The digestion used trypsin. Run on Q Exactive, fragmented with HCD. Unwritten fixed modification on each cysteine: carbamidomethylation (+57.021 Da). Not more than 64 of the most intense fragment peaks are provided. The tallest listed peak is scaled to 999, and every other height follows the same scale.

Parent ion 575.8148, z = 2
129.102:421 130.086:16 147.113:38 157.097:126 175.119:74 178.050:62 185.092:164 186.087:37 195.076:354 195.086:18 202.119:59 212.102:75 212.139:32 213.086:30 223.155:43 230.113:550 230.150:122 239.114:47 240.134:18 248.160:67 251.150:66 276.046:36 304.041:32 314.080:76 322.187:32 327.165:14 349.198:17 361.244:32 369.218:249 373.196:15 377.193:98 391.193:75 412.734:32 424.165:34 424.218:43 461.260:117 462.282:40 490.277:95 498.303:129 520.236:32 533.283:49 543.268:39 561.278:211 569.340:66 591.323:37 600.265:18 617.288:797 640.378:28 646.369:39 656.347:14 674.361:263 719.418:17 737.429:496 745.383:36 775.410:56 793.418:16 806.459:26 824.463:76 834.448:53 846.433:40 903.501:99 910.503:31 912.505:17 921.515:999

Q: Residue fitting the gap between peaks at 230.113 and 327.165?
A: A gap of 97.052 fits proline (P), residue mass 97.053.

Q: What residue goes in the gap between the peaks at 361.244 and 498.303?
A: That is a gap of 137.059, so it matches histidine (H) (residue mass 137.059).

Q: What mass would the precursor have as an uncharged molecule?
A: The expression (m/z − 1.00728) × 2 evaluates to 1149.615 Da.

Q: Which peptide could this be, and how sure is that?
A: TQPSPAAHITK
Match confidence: 99%

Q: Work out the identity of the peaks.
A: 129.10 [y1-H2O+] | 130.09 [y1-NH3+] | 147.11 [y1+] | 157.10 [internal PS-CO] | 185.09 [internal PS] | 202.12 [a2+] | 212.10 [b2-H2O+] | 213.09 [b2-NH3+] | 223.16 [internal HI-CO] | 230.11 [b2+] | 230.15 [y2-H2O+] | 240.13 [internal PAA] | 248.16 [y2+] | 251.15 [internal HI] | 322.19 [internal AHI] | 327.17 [b3+] | 361.24 [y3+] | 369.22 [y7++] | 377.19 [internal PAAH] | 412.73 [y8++] | 424.22 [internal PSPAA] | 461.26 [y9++] | 490.28 [internal PAAHI] | 498.30 [y4+] | 561.28 [internal PSPAAH] | 569.34 [y5+] | 591.32 [internal PAAHIT] | 640.38 [y6+] | 719.42 [y7-H2O+] | 737.43 [y7+] | 824.46 [y8+] | 903.50 [y9-H2O+] | 921.52 [y9+]